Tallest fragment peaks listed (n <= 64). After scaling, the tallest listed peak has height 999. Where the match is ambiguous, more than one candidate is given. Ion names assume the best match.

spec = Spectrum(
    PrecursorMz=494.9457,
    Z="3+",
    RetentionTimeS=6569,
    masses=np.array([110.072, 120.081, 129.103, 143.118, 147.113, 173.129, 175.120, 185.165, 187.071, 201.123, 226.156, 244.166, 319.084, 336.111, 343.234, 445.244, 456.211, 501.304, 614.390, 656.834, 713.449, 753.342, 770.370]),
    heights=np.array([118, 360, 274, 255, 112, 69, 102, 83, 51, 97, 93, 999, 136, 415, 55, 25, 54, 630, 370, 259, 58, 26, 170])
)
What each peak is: y(2) (244.166), y(5) (501.304), y(6) (614.390), y(1)-H2O (129.103), b(8) (770.370), y(1) (147.113), b(2) (201.123), y(2)-H2O (226.156), a(2) (173.129), y(3) (343.234), PATGE internal (456.211), GE internal (187.071), b(8)-NH3 (753.342)
Proposed peptide: VTNPATGEVIGTVPK
Match confidence: 0.50
Alternatives: VTNPATGEVLGTVPK (0.50)
Leucine and isoleucine cannot be told apart here.

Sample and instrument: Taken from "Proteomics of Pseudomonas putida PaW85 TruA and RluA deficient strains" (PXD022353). Sample species: Pseudomonas putida KT2440. Sample details: strain: PaW85 (KT2440 isogenic); material: whole cells; genotype: wild type; medium: M9 glucose + casamino acids; time: mid-log phase. The enzyme used for digestion was trypsin. What were the spectra measured on? LTQ Orbitrap XL.